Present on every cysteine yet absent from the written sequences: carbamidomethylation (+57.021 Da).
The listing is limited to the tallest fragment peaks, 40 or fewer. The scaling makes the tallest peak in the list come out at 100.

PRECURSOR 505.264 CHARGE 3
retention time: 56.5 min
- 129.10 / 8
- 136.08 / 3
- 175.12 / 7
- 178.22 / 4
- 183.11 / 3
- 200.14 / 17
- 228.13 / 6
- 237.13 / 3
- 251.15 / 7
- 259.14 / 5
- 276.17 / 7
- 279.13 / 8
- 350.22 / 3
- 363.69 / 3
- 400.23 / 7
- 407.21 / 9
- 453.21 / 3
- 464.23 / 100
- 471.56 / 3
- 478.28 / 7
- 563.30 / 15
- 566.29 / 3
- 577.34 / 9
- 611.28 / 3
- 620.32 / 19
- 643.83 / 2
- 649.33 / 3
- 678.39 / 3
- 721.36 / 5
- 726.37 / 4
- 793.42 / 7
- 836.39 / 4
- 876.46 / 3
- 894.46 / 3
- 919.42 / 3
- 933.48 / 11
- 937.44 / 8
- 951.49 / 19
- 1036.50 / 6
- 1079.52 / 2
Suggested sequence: NLLHVTDTGVGMTR
Certainty: 0.99
Modified residues: none; Elemental formula: C63H108N20O21S; Share of listed intensity explained: 84%; Bonds covered: 11 of 13; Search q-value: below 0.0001; From protein: Endoplasmin (HSP90B1, P14625); Residues: 143-156; Residues the ladder does not order: N1-L2, L3-H4
Matched peaks: 175.12: y1+ +R; 276.17: y2+ +T; 407.21: y3+ +M; 464.23: y4+ +G; 563.30: y5+ +V; 620.32: y6+ +G; 721.36: y7+ +T; 836.39: y8+ +D; 937.44: y9+ +T; 1036.50: y10+ +V; 643.83: y12++ +LH; 228.13: b2+ +NL; 478.28: b4+ +LH; 577.34: b5+ +V; 678.39: b6+ +T; 793.42: b7+ +D; 894.46: b8+ +T; 951.49: b9+ +G; 259.14: y2-NH3+; 919.42: y9-H2O+; 876.46: b8-H2O+; 933.48: b9-H2O+; 200.14: a2+; 237.13: internal HV; 251.15: internal LH; 350.22: internal LHV; 453.21: internal HVTD

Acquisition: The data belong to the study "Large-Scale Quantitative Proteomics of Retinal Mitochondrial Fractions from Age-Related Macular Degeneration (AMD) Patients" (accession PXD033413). Sample origin: Homo sapiens. Label-free quantitative proteomics of organelle (mitochondria)-enriched fractions of retinal pigment epithelium from human donor eyes, comparing donors without AMD (Minnesota Grading System stage 1) with donors with early AMD (stage 2). The aim is to find dysregulation of the RPE mitochondrial proteome during the transition from healthy aging to early AMD. Conditions of this sample: material: retinal pigment epithelium, organelle-enriched fraction; clinical group: early AMD (Minnesota Grading System stage 2). The proteins were cleaved with trypsin. The measurements were made on Orbitrap Fusion Lumos.